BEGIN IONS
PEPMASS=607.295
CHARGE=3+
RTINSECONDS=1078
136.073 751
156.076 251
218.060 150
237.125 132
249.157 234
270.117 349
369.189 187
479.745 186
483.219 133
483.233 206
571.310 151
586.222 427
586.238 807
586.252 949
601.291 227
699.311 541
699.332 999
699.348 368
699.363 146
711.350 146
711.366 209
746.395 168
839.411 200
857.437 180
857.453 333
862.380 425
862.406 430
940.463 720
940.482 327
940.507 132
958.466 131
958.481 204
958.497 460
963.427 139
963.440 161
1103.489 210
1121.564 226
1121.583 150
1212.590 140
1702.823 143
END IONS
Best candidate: VPSSSLGTQTYICNVNH
P(correct): 0.99
Alternatives: nothing close
Molecular formula: C77H122N22O27S | Intensity explained: 50% | Backbone bonds with an ion: 9 of 16 | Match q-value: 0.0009 | Observed mass: 1818.863 Da
Peak assignments: 136.073 imm(Y), 156.076 y1, 218.060 CN internal, 270.117 y2, 369.189 y3, 483.233 y4, 571.310 b6, 586.238 y5, 601.291 prec-H2O³⁺, 699.332 y6, 711.366 b8-H2O, 839.411 b9-H2O, 857.437 b9, 862.380 y7, 940.482 b10-H2O, 958.481 b10, 963.440 y8, 1121.564 b11, 1702.823 y16-H2O

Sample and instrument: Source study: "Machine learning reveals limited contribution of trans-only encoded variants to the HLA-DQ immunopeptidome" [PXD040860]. Sample organism: Homo sapiens. Sample conditions: run type: fraction series; strain: IHW09013; material: HLA-homozygous B lymphoblastoid cells; medium: RPMI with 15% fetal bovine serum and sodium pyruvate; extract: HLA-DQ-bound peptides (SPVL3 antibody affinity eluate); fraction: RP-HPLC fraction 26. The peptides were measured without protease digestion. Which instrument? TripleTOF 5600.